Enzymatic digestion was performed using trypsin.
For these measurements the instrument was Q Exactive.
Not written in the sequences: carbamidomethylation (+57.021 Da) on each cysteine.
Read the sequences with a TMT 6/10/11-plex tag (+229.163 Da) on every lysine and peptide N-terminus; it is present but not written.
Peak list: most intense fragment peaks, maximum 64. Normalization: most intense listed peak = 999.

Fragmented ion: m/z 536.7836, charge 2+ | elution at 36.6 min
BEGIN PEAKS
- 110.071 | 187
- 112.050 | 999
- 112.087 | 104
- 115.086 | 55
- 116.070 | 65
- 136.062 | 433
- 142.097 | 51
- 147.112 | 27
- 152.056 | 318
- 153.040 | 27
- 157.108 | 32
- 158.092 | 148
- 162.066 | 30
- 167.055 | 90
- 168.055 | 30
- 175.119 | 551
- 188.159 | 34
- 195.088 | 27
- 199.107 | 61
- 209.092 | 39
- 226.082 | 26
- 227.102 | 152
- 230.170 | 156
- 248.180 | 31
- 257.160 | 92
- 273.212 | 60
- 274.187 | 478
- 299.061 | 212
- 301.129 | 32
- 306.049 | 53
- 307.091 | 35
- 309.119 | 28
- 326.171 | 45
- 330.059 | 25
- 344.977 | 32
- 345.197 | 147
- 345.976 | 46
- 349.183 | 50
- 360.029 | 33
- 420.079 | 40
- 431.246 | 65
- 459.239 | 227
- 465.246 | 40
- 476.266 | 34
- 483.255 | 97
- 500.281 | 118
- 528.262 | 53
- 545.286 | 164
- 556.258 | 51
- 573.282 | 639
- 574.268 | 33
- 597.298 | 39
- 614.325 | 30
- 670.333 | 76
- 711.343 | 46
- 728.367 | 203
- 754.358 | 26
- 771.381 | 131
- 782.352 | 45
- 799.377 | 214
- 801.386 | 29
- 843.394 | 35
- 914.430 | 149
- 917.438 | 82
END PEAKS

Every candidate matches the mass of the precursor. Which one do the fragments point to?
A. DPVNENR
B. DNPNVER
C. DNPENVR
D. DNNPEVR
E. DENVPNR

Answer D: DNNPEVR.

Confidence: confident, 99%
Peak labels:
175.119: y1 +R
274.187: y2 +V
500.281: y4 +PE
614.325: y5 +N
728.367: y6 +N
345.197: b1 +D
459.239: b2 +N
573.282: b3 +N
670.333: b4 +P
799.377: b5 +E
157.108: y1-H2O
158.092: y1-NH3
257.160: y2-NH3
483.255: y4-NH3
597.298: y5-NH3
711.343: y6-NH3
556.258: b3-NH3
782.352: b5-NH3
431.246: a2
545.286: a3
771.381: a5
199.107: int. PE-CO
209.092: int. PE-H2O
227.102: int. PE
326.171: int. PEV
112.087: immonium R-NH3
230.170: whole tag